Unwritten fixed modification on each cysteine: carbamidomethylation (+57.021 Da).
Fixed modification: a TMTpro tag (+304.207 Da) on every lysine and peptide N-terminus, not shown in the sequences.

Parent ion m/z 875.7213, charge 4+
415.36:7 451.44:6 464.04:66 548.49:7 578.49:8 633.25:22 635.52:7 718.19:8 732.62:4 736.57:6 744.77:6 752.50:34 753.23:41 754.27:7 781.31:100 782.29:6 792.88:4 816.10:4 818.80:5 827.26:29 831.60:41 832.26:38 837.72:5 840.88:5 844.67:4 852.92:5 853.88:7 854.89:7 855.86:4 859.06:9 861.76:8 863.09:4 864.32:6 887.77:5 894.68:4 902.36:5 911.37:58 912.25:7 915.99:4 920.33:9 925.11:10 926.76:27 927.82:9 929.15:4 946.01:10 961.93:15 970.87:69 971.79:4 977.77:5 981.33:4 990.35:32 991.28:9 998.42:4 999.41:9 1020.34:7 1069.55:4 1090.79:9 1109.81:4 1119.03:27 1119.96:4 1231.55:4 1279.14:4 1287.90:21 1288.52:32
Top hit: ETSTNGPVSQEAFSVTGPAAPGALPPPSPK (near certain, 99%)
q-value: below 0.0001
Protein match: Isoform 2 of E3 ubiquitin-protein ligase ZNF598 (ZNF598, Q86UK7-2)
Protein positions: 401-430
Taxon: Homo sapiens
Assigned peaks: {"y1": 451.44, "y2": 548.49, "y3": 635.52, "y4": 732.62, "y6": 926.76, "y6++": 464.04, "y10++": 633.25, "y13++": 752.50, "y14++": 781.31, "y15++": 831.60, "y18++": 998.42, "b5": 837.72, "b6": 894.68, "b8": 1090.79, "b13++": 827.26, "b15++": 920.33, "b16++": 970.87, "b17++": 999.41, "b20++": 1119.03, "b15-H2O++": 911.37, "b16-H2O++": 961.93, "b17-H2O++": 990.35, "b24++ or b10-H2O": 1287.90, "y6 iso1": 927.82}

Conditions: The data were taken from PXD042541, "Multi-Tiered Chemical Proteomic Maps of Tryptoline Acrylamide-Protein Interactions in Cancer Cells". The sample originates from Homo sapiens. Conditions of this sample: strain: Ramos; material: cells. The sample was digested using trypsin. MS2 fragmentation method: CID. Low-resolution MS/MS; allow 0.5 m/z on fragment masses.